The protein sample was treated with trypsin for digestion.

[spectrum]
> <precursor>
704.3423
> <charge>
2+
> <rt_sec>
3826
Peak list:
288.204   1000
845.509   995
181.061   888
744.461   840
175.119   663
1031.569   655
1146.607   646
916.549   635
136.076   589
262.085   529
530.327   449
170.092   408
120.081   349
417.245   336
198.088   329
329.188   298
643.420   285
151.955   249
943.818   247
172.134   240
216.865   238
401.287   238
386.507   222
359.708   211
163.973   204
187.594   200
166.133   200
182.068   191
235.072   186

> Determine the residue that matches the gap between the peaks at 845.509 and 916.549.
The gap comes to 71.040. The residue that fits is alanine (A), residue mass 71.037.

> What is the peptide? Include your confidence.
NM(+15.99)DDATTLLEIR 0.99

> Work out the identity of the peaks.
[(175.12, "y1"), (198.09, "b2-CH4SO"), (262.09, "b2"), (288.20, "y2"), (417.25, "y3"), (530.33, "y4"), (643.42, "y5"), (744.46, "y6"), (845.51, "y7"), (916.55, "y8"), (1031.57, "y9"), (1146.61, "y10")]

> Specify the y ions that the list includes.
y1, y2, y3, y4, y5, y6, y7, y8, y9 and y10.

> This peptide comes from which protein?
ubiquitinyl hydrolase 1 (PTSG_03791, F2U5E4, Salpingoeca rosetta), residues 1067 to 1078.

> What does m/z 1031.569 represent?
The peak at m/z 1031.569 is assigned to y9, which represents the last 9 residues (DATTLLEIR), charge 1+.

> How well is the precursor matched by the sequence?
The expected m/z is 704.3428, making the error -0.8 ppm.